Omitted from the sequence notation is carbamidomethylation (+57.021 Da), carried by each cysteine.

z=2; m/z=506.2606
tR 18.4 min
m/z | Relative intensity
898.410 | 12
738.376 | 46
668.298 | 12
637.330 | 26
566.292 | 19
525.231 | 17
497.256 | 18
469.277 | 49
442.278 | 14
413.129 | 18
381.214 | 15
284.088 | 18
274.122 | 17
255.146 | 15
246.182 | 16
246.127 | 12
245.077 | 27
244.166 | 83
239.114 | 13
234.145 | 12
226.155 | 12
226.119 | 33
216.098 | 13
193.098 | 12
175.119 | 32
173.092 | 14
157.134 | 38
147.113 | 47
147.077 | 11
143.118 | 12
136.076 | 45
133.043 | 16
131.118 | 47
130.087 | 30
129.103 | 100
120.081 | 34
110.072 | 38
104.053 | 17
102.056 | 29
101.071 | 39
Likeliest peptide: QGDELPQPK (prob. 85%) / anything else (prob. 15%)
Monoisotopic mass: 1010.5033 Da | Precursor error: +3.3 ppm | Explained intensity: 43% | Bond coverage: 3 of 8 | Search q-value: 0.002 | Neutral mass: 1010.507 Da | Specificity: one end was not made by the enzyme | Residues the ladder does not order: Q1-L5, P6-Q7
Ion assignments: 101.07 is a1 | 102.06 is imm. E | 129.10 is y1-H2O | 130.09 is y1-NH3 | 147.11 is y1 | 226.16 is y2-H2O | 244.17 is y2 | 284.09 is b3-NH3 | 413.13 is b4-NH3 | 469.28 is y4 | 497.26 is prec-H2O^2+ | 525.23 is b5-H2O

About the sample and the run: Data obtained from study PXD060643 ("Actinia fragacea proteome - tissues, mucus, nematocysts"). The sample was taken from Actinia fragacea. The sample: extract: SDT buffer protein extract, trypsin digest. Peptides were produced with trypsin as the protease. Run on Q Exactive HF, fragmented with HCD.